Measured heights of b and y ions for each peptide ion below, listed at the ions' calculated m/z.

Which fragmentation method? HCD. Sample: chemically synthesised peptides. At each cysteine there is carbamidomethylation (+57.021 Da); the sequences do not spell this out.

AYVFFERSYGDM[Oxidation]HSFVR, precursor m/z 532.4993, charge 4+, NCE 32
    [175.119]=17 (y1)
    [235.108]=70 (b2)
    [274.187]=3 (y2)
    [323.177]=18 (y5^2)
    [334.176]=8 (b3)
    [396.695]=39 (y6^2)
    [421.256]=13 (y3)
    [454.208]=3 (y7^2)
    [457.547]=1 (y11^3)
    [482.719]=5 (y8^2)
    [500.561]=4 (y12^3)
    [508.288]=50 (y4)
    [549.584]=23 (y13^3)
    [564.251]=2 (y9^2)
    [598.607]=100 (y14^3)
    [607.767]=2 (y10^2)
    [631.630]=80 (y15^3)
    [645.347]=18 (y5)
    [685.817]=3 (y11^2)
    [685.984]=4 (y16^3)
    [750.338]=9 (y12^2)
    [792.382]=34 (y6)
    [823.873]=51 (y13^2)
    [897.407]=38 (y14^2)
    [946.941]=1 (y15^2)
    [964.431]=1 (y8)

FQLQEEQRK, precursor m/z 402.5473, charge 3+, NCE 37
    [147.113]=21 (y1)
    [276.134]=31 (b2)
    [280.661]=5 (y4^2)
    [303.214]=15 (y2)
    [389.218]=4 (b3)
    [409.212]=11 (y6^2)
    [431.272]=56 (y3)
    [465.754]=6 (y7^2)
    [560.315]=54 (y4)
    [689.358]=100 (y5)
    [817.416]=45 (y6)
    [930.500]=5 (y7)

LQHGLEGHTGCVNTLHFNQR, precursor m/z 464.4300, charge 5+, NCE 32
    [175.119]=13 (y1)
    [190.108]=5 (b3^2)
    [242.150]=16 (b2)
    [291.484]=2 (b8^3)
    [303.178]=7 (y2)
    [344.174]=5 (b10^3)
    [351.178]=71 (y5^2)
    [379.209]=10 (b3)
    [407.720]=13 (y6^2)
    [417.220]=33 (y3)
    [436.230]=8 (b4)
    [436.722]=6 (b8^2)
    [458.243]=16 (y7^2)
    [515.265]=26 (y8^2)
    [515.757]=25 (b10^2)
    [528.588]=4 (y13^3)
    [564.289]=100 (y4)
    [564.799]=6 (y9^2)
    [585.618]=4 (b16^3)
    [590.609]=3 (y15^3)
    [595.772]=23 (b11^2)
    [644.814]=8 (y10^2)
    [645.306]=7 (b12^2)
    [647.311]=8 (y17^3)
    [673.325]=13 (y11^2)
    [701.348]=92 (y5)
    [715.341]=9 (b19^3)
    [723.849]=14 (y12^2)
    [735.378]=5 (b7)
    [814.432]=29 (y6)
    [820.889]=3 (y14^2)
    [872.437]=2 (b8)
    [915.480]=5 (y7)
    [1029.522]=10 (y8)
    [1030.506]=5 (b10)

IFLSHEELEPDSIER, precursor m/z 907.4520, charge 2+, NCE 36
    [175.119]=44 (y1)
    [261.160]=44 (b2)
    [504.278]=100 (y4)
    [716.357]=83 (y6)
    [845.400]=27 (y7)
    [958.484]=25 (y8)
    [1087.527]=63 (y9)
    [1216.569]=62 (y10)
    [1353.628]=17 (y11)
    [1440.660]=30 (y12)

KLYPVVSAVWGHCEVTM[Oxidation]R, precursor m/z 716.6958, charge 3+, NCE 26
    [175.119]=11 (y1)
    [212.105]=4 (y3^2)
    [242.186]=10 (b2)
    [405.250]=25 (b3)
    [474.705]=12 (y7^2)
    [503.216]=6 (y8^2)
    [596.255]=15 (y9^2)
    [651.313]=7 (y5)
    [681.308]=3 (y11^2)
    [700.439]=3 (b6)
    [724.824]=6 (y12^2)
    [749.387]=4 (b13^2)
    [774.358]=18 (y13^2)
    [811.344]=7 (y6)
    [823.893]=8 (y14^2)
    [858.508]=6 (b8)
    [872.419]=100 (y15^2)
    [948.403]=4 (y7)
    [953.951]=68 (y16^2)
    [957.577]=6 (b9)
    [1005.424]=11 (y8)
    [1010.493]=27 (y17^2)
    [1191.503]=7 (y9)
    [1290.572]=7 (y10)